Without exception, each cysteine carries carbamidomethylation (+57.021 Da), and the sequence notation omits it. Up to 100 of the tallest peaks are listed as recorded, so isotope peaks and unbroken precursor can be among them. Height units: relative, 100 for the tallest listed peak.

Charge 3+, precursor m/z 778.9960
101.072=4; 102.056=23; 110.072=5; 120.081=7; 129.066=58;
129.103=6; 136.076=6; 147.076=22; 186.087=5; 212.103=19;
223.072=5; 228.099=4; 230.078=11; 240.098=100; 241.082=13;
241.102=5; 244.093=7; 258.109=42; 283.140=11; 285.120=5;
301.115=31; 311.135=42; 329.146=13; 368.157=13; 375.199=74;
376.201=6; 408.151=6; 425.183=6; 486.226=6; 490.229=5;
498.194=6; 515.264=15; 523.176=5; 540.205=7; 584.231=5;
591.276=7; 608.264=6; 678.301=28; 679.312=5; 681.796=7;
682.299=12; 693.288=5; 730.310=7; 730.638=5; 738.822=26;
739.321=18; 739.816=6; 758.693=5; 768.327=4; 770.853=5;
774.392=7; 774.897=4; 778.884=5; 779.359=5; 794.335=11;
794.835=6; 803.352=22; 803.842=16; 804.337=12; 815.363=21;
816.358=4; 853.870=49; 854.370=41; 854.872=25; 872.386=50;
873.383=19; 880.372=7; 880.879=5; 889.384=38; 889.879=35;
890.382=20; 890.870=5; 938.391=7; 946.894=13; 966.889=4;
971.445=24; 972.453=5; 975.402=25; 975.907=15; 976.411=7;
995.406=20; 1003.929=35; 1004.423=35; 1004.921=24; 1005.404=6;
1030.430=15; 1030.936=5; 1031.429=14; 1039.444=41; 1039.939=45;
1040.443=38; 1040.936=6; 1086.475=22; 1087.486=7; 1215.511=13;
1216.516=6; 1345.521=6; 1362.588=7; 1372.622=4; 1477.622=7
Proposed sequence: EQAGGDATENFEDVGHSTDARE (99%)
Modifications: none
Chemical formula: C93H139N29O42
Theoretical neutral mass: 2333.9632 Da
Precursor mass error: +1.3 ppm
Share of listed intensity explained: 84%
Species: Homo sapiens
Order not fixed by the main ion series: E1-Q2, A20-E22
Marked peaks: 101.072: imm(Q), 102.056: a1+, 110.072: imm(H), 120.081: imm(F), 129.066: AG internal, 186.087: AGG internal, 230.078: GGD internal, 240.098: b2-H2O+, 241.082: b2-NH3+, 241.102: b2-H2O+ 13C, 244.093: EN internal, 258.109: b2+, 301.115: AGGD internal, 311.135: b3-H2O+, 329.146: b3+, 368.157: b4-H2O+, 375.199: y3+, 376.201: y3+ 13C, 425.183: b5-H2O+, 486.226: y9++, 490.229: y4+, 540.205: b6-H2O+, 591.276: y5+, 608.264: y11++, 678.301: y6+, 681.796: y12++, 730.310: b8+, 738.822: y13++, 739.321: y13++ 13C, 739.816: y13++ 13C2, 794.335: y14-H2O++, 794.835: y14-H2O++ 13C, 803.352: y14++, 815.363: y7+, 853.870: y15++, 854.370: y15++ 13C, 854.872: y15++ 13C2, 872.386: y8+, 873.383: y8+ 13C, 880.372: y16-H2O++, 880.879: y16-H2O++ 13C, 889.384: y16++, 889.879: y16++ 13C, 890.382: y16++ 13C2, 938.391: y17-NH3++, 946.894: y17++, 966.889: y18-NH3++, 971.445: y9+, 972.453: y9+ 13C, 975.402: y18++, 975.907: y18++ 13C, 976.411: y18++ 13C2, 995.406: y19-NH3++, 1003.929: y19++, 1004.423: y19++ 13C, 1004.921: y19++ 13C2, 1030.430: y20-H2O++, 1030.936: y20-H2O++ 13C, 1039.444: y20++, 1039.939: y20++ 13C, 1040.443: y20++ 13C2, 1040.936: y20++ 13C3, 1086.475: y10+, 1087.486: y10+ 13C, 1215.511: y11+, 1216.516: y11+ 13C, 1362.588: y12+

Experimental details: Sampled organism(s): Homo sapiens. Recorded for this sample: method: Q Exactive, LC-MS/MS. Frag. method: HCD.